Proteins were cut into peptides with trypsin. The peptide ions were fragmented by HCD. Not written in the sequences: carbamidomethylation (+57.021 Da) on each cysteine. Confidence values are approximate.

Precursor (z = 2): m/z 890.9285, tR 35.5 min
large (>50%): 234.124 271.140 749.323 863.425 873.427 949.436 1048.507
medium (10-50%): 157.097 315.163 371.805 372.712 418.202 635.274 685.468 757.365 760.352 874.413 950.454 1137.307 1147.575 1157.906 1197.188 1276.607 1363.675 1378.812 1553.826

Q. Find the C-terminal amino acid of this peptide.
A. Lysine (K).

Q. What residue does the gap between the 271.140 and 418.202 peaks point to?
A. The difference is 147.062, which corresponds to phenylalanine (F), residue mass 147.068.

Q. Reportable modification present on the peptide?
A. No, none to report.

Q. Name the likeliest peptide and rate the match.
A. GVNFSEVVSLNNNEMK
P(correct): 0.99

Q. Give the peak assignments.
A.
949.436 y8+
1048.507 y9+
271.140 b3+
749.323 y6+
1147.575 y10+
635.274 y5+
1276.607 y11+
418.202 b4+
315.163 int. SLN
157.097 b2+

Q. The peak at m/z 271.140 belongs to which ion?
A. The peak at m/z 271.140 is b3+: the first 3 residues (GVN), charge 1+.

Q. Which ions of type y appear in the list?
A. y5, y6, y8, y9, y10 and y11.

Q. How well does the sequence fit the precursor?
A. With a calculated m/z of 890.9304, the error comes to -2.1 ppm.

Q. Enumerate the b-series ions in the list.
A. b2, b3 and b4.